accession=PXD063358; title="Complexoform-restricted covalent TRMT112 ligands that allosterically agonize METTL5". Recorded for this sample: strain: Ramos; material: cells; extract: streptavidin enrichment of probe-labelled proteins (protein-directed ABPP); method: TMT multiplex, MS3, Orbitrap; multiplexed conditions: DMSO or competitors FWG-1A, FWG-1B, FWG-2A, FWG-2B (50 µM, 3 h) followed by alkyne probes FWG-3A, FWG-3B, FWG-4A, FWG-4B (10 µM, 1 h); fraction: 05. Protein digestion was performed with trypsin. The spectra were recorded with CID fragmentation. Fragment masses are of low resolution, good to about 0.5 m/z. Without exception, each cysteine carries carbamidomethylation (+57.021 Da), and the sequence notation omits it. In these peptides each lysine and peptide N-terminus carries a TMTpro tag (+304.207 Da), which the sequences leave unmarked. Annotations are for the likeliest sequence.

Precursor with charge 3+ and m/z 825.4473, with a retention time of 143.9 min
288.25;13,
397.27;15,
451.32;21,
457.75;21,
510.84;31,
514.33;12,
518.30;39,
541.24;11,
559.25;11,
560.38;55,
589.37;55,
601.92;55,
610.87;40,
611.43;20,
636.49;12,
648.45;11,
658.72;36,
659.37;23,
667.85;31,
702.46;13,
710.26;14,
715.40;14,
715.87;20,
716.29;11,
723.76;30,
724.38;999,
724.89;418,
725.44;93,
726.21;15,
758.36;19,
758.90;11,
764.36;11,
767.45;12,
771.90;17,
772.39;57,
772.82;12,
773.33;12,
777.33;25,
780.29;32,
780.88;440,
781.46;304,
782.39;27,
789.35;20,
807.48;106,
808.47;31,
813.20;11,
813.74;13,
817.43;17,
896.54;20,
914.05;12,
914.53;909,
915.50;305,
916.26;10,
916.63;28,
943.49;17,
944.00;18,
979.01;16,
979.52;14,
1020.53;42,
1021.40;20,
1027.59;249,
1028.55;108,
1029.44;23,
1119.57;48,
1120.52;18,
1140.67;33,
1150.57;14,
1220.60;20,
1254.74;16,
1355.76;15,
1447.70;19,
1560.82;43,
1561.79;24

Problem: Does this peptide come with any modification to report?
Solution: Negative.

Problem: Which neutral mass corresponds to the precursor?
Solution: The expression (m/z − 1.00728) × 3 evaluates to 2473.320 Da.

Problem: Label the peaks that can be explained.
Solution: {"457.75": "y8²⁺", "510.84": "b7²⁺", "518.30": "y4", "589.37": "y5", "610.87": "b9²⁺", "667.85": "b10²⁺", "724.38": "b11²⁺", "777.33": "b4", "780.88": "b12²⁺", "896.54": "y8-H2O", "914.53": "y8", "915.50": "y8+i", "1020.53": "b7", "1021.40": "b7+i", "1027.59": "y9", "1028.55": "y9+i", "1119.57": "b8", "1120.52": "b8+i", "1140.67": "y10", "1220.60": "b9", "1254.74": "y11", "1355.76": "y12", "1560.82": "b12", "1561.79": "b12+i"}

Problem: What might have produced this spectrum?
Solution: {"ELTEGGEVTNLIPDIATELR": 0.99}